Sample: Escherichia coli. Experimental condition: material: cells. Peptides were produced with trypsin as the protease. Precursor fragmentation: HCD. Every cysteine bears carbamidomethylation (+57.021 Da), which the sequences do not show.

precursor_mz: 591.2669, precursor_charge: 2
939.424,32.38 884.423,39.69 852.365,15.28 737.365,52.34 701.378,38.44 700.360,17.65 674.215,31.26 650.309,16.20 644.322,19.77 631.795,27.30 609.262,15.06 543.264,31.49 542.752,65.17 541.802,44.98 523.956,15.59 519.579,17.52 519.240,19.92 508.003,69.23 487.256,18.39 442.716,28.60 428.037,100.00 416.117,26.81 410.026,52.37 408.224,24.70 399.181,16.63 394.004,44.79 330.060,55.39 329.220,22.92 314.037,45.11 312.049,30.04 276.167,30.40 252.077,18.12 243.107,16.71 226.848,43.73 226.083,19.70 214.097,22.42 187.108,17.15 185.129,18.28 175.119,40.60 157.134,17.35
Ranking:
1. NQSDPTMFNK (90%)
Molecular formula: C49H76N14O18S
Calculated mass: 1180.5183 Da
Mass error: +0.8 ppm
Matched intensity: 11%
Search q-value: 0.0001
Protein match: Acetolactate synthase isozyme 1 small subunit (ilvN, P0ADG0)
Residues: 81-90
Peak assignments: 408.224 is y3, 737.365 is y6, 939.424 is y8, 243.107 is b2, 226.083 is b2-NH3